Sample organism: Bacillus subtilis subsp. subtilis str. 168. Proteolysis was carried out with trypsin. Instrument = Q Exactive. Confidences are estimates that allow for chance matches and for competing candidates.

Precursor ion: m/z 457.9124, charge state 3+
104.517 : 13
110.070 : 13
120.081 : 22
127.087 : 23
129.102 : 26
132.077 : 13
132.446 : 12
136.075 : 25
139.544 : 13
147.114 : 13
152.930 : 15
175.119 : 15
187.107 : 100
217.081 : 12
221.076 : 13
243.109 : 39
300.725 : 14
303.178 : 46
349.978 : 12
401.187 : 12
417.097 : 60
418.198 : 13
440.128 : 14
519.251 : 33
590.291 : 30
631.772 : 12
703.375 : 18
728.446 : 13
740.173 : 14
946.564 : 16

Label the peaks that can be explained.
y1 +R at 175.119; y3 +AG at 303.178; y5 +TD at 519.251; y6 +A at 590.291; y7 +I at 703.375; a2 at 187.107

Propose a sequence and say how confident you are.
DVNQIVIATDAGR (99%)